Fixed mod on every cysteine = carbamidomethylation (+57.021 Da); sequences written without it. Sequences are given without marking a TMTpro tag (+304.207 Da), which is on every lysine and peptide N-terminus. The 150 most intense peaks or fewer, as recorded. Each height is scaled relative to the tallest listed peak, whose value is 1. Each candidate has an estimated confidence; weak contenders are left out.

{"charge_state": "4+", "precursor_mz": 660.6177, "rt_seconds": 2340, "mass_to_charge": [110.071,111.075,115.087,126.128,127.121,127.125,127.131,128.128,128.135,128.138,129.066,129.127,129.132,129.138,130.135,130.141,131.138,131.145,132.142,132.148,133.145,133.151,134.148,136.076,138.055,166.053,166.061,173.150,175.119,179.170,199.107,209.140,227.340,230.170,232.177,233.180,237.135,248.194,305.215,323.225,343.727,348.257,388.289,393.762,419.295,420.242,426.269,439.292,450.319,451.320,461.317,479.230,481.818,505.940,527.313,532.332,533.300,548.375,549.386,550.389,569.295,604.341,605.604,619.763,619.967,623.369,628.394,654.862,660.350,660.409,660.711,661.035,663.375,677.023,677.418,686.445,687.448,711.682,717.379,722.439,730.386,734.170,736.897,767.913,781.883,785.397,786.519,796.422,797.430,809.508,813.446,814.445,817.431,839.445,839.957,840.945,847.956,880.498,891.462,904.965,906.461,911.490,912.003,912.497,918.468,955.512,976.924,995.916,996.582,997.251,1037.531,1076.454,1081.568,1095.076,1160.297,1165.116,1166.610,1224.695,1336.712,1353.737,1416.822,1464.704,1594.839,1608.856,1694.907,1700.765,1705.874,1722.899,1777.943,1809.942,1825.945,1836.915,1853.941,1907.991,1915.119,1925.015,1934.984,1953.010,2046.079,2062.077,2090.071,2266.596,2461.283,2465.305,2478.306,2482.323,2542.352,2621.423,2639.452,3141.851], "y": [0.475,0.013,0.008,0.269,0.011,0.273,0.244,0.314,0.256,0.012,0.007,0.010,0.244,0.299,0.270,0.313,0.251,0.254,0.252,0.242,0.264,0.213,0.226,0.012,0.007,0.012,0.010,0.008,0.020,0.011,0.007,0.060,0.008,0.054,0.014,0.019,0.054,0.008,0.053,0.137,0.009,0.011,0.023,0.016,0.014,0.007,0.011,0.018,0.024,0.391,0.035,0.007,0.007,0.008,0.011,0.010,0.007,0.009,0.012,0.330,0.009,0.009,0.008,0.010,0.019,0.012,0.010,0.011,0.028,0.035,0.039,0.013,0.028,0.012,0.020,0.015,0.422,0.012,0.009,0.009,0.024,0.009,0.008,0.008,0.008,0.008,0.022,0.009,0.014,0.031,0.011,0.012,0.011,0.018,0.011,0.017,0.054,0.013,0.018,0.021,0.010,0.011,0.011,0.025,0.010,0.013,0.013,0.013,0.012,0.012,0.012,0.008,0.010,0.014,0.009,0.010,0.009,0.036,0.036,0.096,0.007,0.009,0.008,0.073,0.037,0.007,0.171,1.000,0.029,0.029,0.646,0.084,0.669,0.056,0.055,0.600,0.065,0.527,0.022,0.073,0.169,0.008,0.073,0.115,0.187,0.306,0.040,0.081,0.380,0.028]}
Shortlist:
1) RPHRPFEEPTGNMVHVK	0.99
Mods: only the fixed ones
Monoisotopic mass: 2638.4411 Da
Share of listed intensity explained: 82%
Backbone bonds with an ion: 10 of 16
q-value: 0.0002
Protein: Transmembrane protein 240 (Tmem240, D3ZYD8)
Location: 300-316
Taxon: Rattus norvegicus
Measured neutral mass: 2638.442 Da
Stretches of unproven order: P2-R4, P5-E7, P9-G11
Ions assigned: immonium H (110.071); immonium H isotope (111.075); tag reporter (126.128); tag reporter (127.121); tag reporter (127.125); tag reporter (127.131); tag reporter (128.128); tag reporter (128.135); tag reporter (128.138); tag reporter (129.127); tag reporter (129.132); tag reporter (129.138); tag reporter (130.135); tag reporter (130.141); tag reporter (131.138); tag reporter (131.145); tag reporter (132.142); tag reporter (132.148); tag reporter (133.145); tag reporter (133.151); tag reporter (134.148); int PT (199.107); int VH-CO (209.140); int VH (237.135); intact tag (305.215); y4++ (393.762); b4++ (426.269); y1 (451.320); b1 (461.317); y2 (550.389); b7-NH3++ (604.341); b3-H2O (677.418); y3 (687.448); b9-NH3++ (717.379); b16+++ (730.386); b10-NH3++ (767.913); y4 (786.519); b11-NH3++ (796.422); b13-H2O++ (918.468); y16-NH3++ (1081.568); b16++ (1095.076); b7 (1224.695); b8-NH3 (1336.712); b8 (1353.737); b11 (1608.856); a12 (1694.907); b12-NH3 (1705.874); b12 (1722.899); a13 (1825.945); b13-NH3 (1836.915); b13 (1853.941); a14 (1925.015); b14 (1953.010); a15 (2062.077); b15 (2090.071); precursor (2639.452)

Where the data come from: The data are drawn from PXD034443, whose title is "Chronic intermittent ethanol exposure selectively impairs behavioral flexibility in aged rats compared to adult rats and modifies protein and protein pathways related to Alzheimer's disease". Organism(s): Rattus norvegicus. Conditions of this sample: material: hippocampus; time: young adult (8 weeks old at start); tmt mix: ethanol gavage and water gavage rats; fraction: 6. Digestion enzyme: trypsin. The mass spectrometer was Q Exactive HF.